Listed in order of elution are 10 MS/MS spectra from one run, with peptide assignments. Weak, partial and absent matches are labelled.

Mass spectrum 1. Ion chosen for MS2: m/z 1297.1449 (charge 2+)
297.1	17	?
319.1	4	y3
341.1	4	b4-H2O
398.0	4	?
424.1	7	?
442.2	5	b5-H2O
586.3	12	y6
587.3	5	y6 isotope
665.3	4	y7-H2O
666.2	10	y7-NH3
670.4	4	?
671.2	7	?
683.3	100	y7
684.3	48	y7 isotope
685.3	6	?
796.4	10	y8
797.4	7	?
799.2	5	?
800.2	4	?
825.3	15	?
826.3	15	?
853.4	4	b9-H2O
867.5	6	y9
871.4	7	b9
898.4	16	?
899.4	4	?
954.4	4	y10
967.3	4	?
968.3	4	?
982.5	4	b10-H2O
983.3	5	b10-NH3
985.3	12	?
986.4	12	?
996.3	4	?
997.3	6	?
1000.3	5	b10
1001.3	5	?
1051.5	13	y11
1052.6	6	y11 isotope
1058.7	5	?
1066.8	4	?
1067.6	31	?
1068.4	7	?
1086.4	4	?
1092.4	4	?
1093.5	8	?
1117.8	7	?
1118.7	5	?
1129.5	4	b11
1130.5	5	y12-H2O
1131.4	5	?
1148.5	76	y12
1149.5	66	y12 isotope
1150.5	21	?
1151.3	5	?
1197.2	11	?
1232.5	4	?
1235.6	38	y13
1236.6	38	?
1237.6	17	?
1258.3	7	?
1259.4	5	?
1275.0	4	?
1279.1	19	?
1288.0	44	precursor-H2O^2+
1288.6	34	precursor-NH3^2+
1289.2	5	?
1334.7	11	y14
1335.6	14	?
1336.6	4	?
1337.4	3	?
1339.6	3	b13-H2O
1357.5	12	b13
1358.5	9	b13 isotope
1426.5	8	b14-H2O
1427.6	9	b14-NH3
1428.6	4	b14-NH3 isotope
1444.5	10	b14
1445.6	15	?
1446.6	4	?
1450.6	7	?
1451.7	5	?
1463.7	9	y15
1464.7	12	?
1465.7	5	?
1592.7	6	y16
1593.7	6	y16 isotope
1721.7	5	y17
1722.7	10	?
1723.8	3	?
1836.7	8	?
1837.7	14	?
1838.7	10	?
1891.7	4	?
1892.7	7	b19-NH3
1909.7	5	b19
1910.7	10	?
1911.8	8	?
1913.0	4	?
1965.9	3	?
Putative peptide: EAGTTPAKDEEEVSPPSALPPGLGSR picked at isotope +1
Posterior probability: 99%
Other contenders: n/a

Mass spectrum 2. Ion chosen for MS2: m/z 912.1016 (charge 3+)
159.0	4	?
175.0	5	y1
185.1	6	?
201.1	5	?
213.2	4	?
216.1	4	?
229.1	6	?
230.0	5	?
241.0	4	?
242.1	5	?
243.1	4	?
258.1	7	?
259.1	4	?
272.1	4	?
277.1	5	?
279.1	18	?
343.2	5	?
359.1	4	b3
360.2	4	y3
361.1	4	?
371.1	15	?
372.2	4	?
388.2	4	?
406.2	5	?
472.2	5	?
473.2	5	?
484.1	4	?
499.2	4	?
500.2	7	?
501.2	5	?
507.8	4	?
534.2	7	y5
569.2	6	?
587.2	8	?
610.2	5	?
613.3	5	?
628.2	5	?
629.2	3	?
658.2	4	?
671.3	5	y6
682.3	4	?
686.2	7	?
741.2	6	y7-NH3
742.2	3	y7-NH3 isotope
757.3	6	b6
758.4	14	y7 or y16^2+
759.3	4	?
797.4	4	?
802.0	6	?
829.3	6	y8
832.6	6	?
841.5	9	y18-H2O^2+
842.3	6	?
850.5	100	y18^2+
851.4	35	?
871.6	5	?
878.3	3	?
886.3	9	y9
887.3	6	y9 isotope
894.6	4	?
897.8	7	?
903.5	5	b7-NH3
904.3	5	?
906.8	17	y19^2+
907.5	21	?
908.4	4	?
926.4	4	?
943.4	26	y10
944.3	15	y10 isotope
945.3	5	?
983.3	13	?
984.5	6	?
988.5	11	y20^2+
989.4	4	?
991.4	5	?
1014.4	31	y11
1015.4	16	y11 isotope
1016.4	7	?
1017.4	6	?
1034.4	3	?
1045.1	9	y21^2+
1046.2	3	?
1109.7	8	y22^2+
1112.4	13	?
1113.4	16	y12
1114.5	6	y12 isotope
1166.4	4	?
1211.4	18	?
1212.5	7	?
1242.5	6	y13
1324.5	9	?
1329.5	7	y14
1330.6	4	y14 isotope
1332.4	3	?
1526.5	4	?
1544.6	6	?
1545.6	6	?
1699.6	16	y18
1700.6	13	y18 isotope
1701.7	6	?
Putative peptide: WATRELYIPSGESEVAGGASHSSGQR picked at isotope +2
Posterior probability: 90%
Other contenders: n/a

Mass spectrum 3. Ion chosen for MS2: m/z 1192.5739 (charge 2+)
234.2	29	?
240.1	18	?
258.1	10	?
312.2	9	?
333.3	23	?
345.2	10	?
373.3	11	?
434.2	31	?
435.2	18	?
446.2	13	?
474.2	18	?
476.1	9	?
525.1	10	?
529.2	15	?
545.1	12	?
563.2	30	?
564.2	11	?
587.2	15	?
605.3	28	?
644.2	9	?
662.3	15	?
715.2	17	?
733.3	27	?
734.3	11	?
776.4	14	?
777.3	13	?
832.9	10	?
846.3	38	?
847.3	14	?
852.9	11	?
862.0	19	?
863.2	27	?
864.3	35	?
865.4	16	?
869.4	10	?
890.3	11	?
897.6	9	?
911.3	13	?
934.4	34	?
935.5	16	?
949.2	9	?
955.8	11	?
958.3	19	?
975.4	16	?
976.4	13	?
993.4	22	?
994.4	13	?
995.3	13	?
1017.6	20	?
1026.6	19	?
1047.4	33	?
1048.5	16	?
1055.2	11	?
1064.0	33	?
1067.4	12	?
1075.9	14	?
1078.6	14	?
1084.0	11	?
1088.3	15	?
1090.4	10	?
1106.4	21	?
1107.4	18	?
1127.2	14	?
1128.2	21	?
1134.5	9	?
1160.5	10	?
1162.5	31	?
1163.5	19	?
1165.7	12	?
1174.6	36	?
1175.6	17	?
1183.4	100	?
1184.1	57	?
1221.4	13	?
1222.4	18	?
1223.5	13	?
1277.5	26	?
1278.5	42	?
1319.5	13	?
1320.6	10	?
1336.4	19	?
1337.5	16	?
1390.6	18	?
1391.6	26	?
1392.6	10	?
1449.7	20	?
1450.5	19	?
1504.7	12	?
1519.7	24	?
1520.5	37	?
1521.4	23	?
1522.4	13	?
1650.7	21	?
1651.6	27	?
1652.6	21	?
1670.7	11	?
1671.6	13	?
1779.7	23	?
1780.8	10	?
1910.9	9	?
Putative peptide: no peptide assigned

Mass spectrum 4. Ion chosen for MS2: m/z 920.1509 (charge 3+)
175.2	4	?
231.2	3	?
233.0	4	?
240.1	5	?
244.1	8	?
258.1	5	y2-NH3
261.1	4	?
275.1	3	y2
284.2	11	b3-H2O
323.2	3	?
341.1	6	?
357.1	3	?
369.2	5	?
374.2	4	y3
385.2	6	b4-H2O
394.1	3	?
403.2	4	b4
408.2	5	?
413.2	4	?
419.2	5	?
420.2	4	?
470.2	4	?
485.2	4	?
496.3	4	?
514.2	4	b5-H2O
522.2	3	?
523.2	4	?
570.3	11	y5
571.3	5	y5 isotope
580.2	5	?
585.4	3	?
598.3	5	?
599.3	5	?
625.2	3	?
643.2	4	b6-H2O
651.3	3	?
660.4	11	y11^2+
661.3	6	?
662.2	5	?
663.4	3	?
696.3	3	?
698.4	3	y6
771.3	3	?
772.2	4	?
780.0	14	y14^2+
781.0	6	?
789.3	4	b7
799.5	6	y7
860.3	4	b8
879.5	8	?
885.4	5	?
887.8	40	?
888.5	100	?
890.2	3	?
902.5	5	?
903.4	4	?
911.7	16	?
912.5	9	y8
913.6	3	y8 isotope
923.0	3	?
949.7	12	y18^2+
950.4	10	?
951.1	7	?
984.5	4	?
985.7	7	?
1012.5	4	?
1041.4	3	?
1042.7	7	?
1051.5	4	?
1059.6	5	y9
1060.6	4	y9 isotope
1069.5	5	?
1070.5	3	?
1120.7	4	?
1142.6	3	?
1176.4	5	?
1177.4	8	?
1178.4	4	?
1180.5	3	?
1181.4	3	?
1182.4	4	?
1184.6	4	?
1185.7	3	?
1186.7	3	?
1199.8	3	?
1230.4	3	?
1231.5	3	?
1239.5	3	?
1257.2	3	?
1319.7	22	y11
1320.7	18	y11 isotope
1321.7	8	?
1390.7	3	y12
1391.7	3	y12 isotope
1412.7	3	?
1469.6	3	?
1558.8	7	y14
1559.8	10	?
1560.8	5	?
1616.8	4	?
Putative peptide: TSLTEEQAGPGEPAAPYFITKPVVQK
Posterior probability: 99%
Other contenders: n/a

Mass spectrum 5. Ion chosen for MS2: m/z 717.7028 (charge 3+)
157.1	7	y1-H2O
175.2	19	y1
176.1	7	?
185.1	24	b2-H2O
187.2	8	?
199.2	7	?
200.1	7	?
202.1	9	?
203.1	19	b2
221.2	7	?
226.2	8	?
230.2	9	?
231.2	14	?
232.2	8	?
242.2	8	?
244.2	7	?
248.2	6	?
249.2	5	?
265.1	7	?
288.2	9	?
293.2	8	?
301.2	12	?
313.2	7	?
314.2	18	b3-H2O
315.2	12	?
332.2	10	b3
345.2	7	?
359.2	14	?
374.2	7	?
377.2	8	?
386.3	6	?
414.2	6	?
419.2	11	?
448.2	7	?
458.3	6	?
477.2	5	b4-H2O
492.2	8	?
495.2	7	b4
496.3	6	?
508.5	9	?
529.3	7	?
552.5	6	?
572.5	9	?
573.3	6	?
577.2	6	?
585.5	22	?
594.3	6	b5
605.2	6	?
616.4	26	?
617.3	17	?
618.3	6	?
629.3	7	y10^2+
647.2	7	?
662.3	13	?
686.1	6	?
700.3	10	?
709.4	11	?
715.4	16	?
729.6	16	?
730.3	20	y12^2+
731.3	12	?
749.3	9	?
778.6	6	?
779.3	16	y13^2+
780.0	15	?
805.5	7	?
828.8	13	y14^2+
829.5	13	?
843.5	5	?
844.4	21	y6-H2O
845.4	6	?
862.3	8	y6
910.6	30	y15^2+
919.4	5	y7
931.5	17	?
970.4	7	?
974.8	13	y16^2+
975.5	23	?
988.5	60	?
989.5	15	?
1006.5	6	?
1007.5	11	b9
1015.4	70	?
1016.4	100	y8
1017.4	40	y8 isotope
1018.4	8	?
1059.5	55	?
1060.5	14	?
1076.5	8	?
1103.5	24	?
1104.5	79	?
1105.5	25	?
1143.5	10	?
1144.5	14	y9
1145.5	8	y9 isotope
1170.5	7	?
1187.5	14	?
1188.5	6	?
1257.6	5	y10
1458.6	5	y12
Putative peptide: TTEYVVSNLKPGVN[Deamidated]YYFR
Posterior probability: 90%
Other contenders: n/a

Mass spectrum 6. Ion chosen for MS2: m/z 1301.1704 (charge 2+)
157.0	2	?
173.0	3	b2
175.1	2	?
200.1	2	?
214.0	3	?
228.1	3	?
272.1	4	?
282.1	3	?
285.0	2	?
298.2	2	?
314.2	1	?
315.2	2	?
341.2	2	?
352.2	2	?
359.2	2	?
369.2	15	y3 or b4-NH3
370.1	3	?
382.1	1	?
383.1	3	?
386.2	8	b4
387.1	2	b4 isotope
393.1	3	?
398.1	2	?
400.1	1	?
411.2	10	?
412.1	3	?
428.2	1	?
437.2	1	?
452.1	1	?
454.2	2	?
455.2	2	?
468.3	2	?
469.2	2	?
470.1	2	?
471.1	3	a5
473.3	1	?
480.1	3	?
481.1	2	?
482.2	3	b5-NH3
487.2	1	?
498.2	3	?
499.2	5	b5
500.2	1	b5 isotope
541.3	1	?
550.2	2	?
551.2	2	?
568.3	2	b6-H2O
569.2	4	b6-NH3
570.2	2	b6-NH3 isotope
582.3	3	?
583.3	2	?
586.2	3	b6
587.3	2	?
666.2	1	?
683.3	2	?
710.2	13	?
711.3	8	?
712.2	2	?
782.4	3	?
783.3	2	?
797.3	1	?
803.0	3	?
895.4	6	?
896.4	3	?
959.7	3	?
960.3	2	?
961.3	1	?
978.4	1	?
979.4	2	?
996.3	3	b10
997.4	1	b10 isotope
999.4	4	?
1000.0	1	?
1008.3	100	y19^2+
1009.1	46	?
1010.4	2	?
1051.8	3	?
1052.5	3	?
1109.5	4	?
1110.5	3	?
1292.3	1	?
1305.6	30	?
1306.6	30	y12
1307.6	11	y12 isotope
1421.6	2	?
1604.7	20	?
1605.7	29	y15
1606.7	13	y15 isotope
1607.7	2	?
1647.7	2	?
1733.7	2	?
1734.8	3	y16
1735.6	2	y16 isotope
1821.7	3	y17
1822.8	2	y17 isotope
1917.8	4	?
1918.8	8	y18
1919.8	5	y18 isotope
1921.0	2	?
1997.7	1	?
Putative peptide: TAVNISPPSEPSDPVTILAEN[Deamidated]VPPR
Posterior probability: 60%
Other contenders: something unlisted [40%]

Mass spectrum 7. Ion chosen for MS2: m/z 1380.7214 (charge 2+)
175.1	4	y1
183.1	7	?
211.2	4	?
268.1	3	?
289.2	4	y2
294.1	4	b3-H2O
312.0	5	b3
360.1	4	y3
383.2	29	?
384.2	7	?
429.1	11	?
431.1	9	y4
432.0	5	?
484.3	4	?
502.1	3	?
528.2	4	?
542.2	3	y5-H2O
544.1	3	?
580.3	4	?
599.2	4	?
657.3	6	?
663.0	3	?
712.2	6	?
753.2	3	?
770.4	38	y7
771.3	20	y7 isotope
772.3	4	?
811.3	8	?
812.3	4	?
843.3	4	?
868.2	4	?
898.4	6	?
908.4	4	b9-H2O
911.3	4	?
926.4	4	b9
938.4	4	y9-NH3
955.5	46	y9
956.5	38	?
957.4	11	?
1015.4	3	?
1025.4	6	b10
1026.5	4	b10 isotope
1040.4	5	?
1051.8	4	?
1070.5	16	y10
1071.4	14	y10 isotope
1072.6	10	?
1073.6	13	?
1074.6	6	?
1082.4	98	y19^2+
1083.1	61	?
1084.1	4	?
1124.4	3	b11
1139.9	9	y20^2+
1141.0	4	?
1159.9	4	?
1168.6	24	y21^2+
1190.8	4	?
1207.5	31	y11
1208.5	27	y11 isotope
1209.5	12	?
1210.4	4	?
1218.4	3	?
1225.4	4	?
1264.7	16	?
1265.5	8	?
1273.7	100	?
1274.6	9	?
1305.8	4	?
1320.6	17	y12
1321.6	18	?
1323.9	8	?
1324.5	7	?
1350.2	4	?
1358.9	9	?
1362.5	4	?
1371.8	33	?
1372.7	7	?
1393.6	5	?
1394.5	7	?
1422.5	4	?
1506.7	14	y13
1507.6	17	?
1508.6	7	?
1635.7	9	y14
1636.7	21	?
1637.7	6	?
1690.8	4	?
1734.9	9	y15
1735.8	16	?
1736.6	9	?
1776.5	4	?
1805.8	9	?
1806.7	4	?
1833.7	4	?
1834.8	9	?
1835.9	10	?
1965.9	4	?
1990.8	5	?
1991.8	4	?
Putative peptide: LTPIGDPTMVVEWLHDGKPLEAANR picked at isotope +1
Posterior probability: 98%
Other contenders: n/a

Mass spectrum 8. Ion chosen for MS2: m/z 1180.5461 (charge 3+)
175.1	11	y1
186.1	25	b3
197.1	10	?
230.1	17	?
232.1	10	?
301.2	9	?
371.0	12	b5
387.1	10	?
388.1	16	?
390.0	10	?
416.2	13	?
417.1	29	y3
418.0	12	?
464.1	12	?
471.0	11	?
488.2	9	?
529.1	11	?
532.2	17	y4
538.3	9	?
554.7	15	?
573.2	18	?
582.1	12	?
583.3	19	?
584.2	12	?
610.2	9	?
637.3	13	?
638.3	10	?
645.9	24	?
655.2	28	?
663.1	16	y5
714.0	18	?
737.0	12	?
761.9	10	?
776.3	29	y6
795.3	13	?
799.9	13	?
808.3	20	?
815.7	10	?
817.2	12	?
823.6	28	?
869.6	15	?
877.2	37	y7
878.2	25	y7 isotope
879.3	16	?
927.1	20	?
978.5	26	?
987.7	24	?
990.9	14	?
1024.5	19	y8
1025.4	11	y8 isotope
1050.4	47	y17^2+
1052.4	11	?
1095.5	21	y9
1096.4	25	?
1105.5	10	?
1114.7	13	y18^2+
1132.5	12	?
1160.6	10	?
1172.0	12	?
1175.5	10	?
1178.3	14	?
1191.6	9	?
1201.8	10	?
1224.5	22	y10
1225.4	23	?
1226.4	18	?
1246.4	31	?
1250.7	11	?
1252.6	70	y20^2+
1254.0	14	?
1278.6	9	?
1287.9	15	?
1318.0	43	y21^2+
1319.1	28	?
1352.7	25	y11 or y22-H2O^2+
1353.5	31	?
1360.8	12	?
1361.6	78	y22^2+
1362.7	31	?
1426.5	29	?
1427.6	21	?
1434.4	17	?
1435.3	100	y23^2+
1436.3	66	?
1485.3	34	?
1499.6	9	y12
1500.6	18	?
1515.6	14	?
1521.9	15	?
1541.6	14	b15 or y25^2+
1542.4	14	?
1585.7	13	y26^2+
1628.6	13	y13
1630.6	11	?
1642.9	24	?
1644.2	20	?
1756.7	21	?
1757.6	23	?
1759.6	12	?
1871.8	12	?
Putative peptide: AGGANSNVFSMFEQTQIQ[Deamidated]EFKEAFTIMDQNR
Posterior probability: 40%
Other contenders: AGGANSNVFSMFEQ[Deamidated]TQIQEFKEAFTIMDQNR [30%]; AGGANSNVFSMFEQTQ[Deamidated]IQEFKEAFTIMDQNR [20%]
Localization is not certain.

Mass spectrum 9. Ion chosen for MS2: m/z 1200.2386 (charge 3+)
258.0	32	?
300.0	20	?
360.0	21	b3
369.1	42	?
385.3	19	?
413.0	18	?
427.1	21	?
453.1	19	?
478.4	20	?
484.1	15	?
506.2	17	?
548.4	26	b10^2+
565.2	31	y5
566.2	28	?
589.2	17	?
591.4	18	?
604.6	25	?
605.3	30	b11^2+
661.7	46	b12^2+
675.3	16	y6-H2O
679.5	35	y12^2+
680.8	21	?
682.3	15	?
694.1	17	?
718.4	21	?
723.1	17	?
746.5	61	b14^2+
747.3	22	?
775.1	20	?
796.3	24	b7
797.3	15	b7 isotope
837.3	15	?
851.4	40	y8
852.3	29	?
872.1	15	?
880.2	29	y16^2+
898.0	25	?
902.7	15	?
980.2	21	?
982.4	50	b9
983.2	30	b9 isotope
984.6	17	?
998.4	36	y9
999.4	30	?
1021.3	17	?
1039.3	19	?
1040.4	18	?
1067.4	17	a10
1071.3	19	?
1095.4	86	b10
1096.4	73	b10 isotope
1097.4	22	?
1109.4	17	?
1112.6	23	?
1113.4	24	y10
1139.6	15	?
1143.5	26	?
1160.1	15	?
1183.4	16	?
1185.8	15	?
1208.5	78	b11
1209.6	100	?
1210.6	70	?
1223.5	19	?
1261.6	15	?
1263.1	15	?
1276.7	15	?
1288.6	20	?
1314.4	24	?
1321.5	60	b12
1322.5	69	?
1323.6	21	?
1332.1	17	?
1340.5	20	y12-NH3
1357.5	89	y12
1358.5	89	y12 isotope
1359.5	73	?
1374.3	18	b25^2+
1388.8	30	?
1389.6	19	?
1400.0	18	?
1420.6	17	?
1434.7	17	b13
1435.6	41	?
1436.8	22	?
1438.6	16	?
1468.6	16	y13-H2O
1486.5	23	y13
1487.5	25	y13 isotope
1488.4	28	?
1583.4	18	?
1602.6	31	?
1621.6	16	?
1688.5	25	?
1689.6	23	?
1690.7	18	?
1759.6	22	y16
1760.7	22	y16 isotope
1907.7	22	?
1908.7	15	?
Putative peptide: VMEDAHLDAILILGEAFASDEPFDFGTQSTTEK picked at isotope +1
Posterior probability: 85%
Other contenders: something unlisted [15%]

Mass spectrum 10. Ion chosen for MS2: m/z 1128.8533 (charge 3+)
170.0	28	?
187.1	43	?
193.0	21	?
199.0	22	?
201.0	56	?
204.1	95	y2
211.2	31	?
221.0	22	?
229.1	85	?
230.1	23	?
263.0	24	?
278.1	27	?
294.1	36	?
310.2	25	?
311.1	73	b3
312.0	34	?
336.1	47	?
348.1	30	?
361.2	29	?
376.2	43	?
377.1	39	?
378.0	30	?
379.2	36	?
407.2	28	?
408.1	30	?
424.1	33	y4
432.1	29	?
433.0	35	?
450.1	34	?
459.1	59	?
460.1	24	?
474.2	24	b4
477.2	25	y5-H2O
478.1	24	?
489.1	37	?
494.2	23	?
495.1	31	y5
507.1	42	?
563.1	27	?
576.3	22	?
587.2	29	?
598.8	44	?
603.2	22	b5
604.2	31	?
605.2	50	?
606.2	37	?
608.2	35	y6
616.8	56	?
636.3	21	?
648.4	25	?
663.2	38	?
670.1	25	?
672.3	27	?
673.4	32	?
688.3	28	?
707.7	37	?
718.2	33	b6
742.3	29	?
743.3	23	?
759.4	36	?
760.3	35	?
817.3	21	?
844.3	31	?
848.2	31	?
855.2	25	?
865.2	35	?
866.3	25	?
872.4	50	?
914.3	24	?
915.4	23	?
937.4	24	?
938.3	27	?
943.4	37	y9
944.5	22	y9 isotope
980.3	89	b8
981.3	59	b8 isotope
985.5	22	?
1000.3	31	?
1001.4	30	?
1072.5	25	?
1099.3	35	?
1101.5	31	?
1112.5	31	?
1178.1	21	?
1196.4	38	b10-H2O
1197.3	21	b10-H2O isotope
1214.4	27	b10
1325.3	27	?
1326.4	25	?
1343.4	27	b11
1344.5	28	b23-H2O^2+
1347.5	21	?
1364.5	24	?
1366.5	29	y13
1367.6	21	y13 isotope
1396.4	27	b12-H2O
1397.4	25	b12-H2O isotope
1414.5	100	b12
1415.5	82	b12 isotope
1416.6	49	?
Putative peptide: NPVYEDFDFSEAPMFTQPLVNTYAIAGYNA
Posterior probability: 99%
Other contenders: n/a

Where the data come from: Organism(s): Homo sapiens. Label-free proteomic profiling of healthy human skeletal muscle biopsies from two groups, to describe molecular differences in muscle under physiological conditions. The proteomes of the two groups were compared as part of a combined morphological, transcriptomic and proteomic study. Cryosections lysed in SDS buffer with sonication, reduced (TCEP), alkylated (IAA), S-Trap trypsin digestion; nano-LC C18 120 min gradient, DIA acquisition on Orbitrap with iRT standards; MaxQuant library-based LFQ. Sample details: material: skeletal muscle biopsy; clinical group: healthy (no neuromuscular disorder); extract: whole tissue protein lysate, tryptic digest. The protease here was trypsin. Which instrument and fragmentation? Orbitrap Fusion Lumos and HCD. Fragments were measured at unit resolution, so match them within 0.5 m/z.